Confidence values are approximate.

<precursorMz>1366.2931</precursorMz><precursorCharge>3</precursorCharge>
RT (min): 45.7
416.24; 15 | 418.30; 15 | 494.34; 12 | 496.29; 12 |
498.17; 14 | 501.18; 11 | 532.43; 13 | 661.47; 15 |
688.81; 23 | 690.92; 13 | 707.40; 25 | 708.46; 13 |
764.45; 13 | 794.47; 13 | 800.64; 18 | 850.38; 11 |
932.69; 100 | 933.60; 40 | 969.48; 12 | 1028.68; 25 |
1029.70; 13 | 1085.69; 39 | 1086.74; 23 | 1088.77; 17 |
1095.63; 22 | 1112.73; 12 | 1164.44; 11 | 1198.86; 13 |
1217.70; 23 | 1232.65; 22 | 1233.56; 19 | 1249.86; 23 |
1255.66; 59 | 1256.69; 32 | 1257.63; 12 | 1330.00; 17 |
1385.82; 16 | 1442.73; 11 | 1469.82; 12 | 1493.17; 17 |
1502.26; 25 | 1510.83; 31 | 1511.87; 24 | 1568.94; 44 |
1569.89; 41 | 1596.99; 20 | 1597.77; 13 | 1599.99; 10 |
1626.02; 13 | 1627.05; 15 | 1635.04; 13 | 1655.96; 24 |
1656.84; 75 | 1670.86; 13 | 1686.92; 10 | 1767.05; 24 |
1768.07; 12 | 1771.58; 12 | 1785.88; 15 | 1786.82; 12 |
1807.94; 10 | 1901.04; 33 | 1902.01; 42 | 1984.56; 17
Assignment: [iTRAQ8plex]-LRNEDYHDYSSTDVSPEESPSEGLGSFSPGSYQR, probability 99%
Chemical formula: C168[13C]7H258N47[15N]O66
Monoisotopic mass: 4095.8513 Da
Share of listed intensity explained: 55%
From protein: Proton-coupled amino acid transporter 1 (Slc36a1, Q924A5)
Protein positions: 6-39
Precursor neutral mass: 4095.857 Da
Residues the ladder does not order: L1-D5, D8-Y9, S10-T12, V14-E18, P20-E22, G23-L24, S26-F27, P29-R34
Peak identities: 932.69: b5+, 1255.66: y12+, 1568.94: y15+, 1902.01: b13+ isotope, 1569.89: y15+ isotope, 933.60: b5+ isotope, 1085.69: y10+, 1901.04: b13+, 1256.69: y12+ isotope, 1510.83: b9+, 1028.68: y9+, 707.40: y6+, 1655.96: y16+, 1511.87: b9+ isotope, 1086.74: y10+ isotope, 1095.63: b6+, 1232.65: b7+, 1233.56: b7+ isotope, 800.64: b4-NH3+, 1785.88: b12+, 708.46: y6+ isotope, 1198.86: y11+ or y23-NH3++, 794.47: y7+, 1029.70: y9+ isotope, 1786.82: b12+ isotope, 1686.92: b28-H2O++

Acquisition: Sample origin: Rattus rattus. The sample: material: INS-1E insulinoma cells; strain: INS-1E. Digested with trypsin. Instrument: LTQ Orbitrap Velos, CID. Fragment masses are of low resolution, good to about 0.5 m/z.